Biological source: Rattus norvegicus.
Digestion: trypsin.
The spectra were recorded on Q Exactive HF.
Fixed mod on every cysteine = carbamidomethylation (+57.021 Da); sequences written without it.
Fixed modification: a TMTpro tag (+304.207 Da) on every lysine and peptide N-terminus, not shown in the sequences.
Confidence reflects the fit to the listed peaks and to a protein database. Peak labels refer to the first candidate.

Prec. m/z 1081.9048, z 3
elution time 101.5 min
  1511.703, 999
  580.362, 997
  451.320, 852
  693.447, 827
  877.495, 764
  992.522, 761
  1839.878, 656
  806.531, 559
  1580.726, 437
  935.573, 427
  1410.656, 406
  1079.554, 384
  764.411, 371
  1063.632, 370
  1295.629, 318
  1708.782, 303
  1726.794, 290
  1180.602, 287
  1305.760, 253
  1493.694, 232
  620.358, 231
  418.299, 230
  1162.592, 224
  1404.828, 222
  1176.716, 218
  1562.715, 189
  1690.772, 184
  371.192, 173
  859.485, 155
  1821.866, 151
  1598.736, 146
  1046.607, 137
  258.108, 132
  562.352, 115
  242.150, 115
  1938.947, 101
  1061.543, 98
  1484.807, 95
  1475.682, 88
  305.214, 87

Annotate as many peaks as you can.
y1 +K 451.320
y2 +E 580.362
y3 +L 693.447
y4 +L 806.531
y5 +E 935.573
y6 +Q 1063.632
y7 +L 1176.716
y8 +E 1305.760
y9 +V 1404.828
b1 +L 418.299
b3 +SN(deam) 620.358
b5 +GS 764.411
b6 +I 877.495
b7 +D 992.522
b8 +S 1079.554
b9 +T 1180.602
b10 +D 1295.629
b11 +D 1410.656
b12 +T 1511.703
b13 +S 1598.736
b14 +Q 1726.794
b15 +I 1839.878
b16 +V 1938.947
y2-H2O 562.352
y6-NH3 1046.607
b6-H2O 859.485
b8-H2O 1061.543
b9-H2O 1162.592
b12-H2O 1493.694
b13-H2O 1580.726
b14-H2O 1708.782
b15-H2O 1821.866
internal QI 242.150
internal QE 258.108
internal ELQ 371.192
whole tag 305.214

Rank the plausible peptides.
LSN(deam)GSIDSTDDTSQIVELQELLEK
Probability: 0.98
Other candidates: n/a

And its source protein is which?
PTPRF interacting protein alpha 2 (Ppfia2, A0A8I6AM56), residues 256 to 279.

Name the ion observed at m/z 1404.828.
The m/z 1404.828 peak is y9, meaning the last 9 residues (VELQELLEK), charge 1+.